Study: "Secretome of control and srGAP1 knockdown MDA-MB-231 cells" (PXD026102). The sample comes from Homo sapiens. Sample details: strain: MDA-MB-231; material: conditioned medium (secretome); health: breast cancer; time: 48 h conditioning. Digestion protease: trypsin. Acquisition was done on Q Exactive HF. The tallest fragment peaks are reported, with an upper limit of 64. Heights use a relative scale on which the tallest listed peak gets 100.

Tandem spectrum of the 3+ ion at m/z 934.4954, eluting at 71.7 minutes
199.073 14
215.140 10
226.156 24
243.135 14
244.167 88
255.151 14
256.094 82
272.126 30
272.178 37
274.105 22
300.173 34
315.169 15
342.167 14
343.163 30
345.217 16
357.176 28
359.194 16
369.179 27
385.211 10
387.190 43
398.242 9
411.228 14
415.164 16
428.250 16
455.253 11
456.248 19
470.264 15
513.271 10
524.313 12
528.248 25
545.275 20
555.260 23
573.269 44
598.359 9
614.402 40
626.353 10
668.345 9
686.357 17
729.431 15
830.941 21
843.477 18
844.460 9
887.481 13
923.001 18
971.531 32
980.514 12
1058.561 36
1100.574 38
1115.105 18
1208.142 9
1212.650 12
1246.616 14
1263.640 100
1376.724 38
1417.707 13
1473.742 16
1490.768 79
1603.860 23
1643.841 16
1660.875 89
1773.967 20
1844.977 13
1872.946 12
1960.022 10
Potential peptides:
* GSELWLGVDALGLNIYEQNDRLTPK (0.99)
Mods: none
Explained intensity: 81%
Bonds covered: 19 of 24
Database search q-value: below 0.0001
Protein: Moesin (MSN, P26038)
Position in protein: 213-237
Protein's organism: Homo sapiens
Precursor neutral mass: 2800.464 Da
Order not shown by the fragments: G1-E3, G7-V8, R21-L22, P24-K25
Matched peaks:
y(2)+ +PK	244.167
y(3)+ +T	345.217
y(5)+ +RL	614.402
y(6)+ +D	729.431
y(7)+ +N	843.477
y(8)+ +Q	971.531
y(9)+ +E	1100.574
y(10)+ +Y	1263.640
y(11)+ +I	1376.724
y(12)+ +N	1490.768
y(13)+ +L	1603.860
y(14)+ +G	1660.875
y(14)++	830.941
y(15)+ +L	1773.967
y(15)++	887.481
y(16)++ +A	923.001
y(17)+ +D	1960.022
y(17)++	980.514
y(19)++ +GV	1058.561
y(20)++ +L	1115.105
y(21)++ +W	1208.142
b(3)+ +GSE	274.105
b(4)+ +L	387.190
b(5)+ +W	573.269
b(6)+ +L	686.357
y(2)-H2O+	226.156
y(10)-NH3+	1246.616
y(12)-NH3+	1473.742
y(14)-NH3+	1643.841
b(3)-H2O+	256.094
b(4)-H2O+	369.179
b(5)-H2O+	555.260
b(6)-H2O+	668.345
a(4)+	359.194
a(5)+	545.275
internal-LT	215.140
internal-EL	243.135
internal-GVD	272.126
internal-LW-CO	272.178
internal-LW	300.173
internal-GVDA	343.163
internal-LGVD	385.211
internal-LGLN	398.242